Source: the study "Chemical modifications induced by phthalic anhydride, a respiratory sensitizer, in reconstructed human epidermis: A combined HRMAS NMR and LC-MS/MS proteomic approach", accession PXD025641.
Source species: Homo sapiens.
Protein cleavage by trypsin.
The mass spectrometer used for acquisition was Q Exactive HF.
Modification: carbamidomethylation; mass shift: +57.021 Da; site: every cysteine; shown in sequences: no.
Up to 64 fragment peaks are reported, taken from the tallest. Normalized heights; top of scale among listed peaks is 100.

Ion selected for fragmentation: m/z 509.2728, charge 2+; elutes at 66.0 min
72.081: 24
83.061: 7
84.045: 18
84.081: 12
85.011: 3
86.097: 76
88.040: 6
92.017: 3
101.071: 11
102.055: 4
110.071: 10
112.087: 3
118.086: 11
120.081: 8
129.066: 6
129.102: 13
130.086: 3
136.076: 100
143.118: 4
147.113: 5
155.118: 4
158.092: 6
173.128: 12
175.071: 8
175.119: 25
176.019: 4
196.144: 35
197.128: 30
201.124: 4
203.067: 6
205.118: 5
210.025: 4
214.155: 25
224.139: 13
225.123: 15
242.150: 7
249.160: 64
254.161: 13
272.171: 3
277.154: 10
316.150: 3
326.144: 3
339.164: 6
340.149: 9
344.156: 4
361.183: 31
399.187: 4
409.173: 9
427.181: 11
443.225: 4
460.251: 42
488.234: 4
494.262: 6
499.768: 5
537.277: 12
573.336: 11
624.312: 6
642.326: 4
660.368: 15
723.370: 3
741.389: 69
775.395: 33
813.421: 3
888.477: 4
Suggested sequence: QLDSIVGER picked at isotope +1
Confidence: good
Also possible: YLPRPADSV [speculative]
Chemical formula: C42H73N13O16; Calculated monoisotopic mass: 1015.5298 Da
Marked peaks (best match): 86.097 [imm L/I]; 460.251 [y4]; 775.395 [y7]; 361.183 [y3]; 175.119 [y1]; 214.155 [a2]; 72.081 [imm V]; 84.045 [imm E-H2O]; 660.368 [y6]; 225.123 [b2-NH3]; 224.139 [b2-H2O]; 173.128 [SI-CO internal]; 573.336 [y5]; 101.071 [a1]; 427.181 [b4-NH3]; 340.149 [b3-NH3]; 175.071 [DS-CO internal]; 242.150 [b2]; 339.164 [b3-H2O]; 203.067 [DS internal]; 88.040 [imm D]; 158.092 [y1-NH3]; 499.768 [precursor-H2O²⁺]; 443.225 [y4-NH3]; 201.124 [SI internal]; 102.055 [imm E]; 344.156 [y3-NH3]; 888.477 [y8]; 316.150 [LDS internal]; 112.087 [imm R-NH3]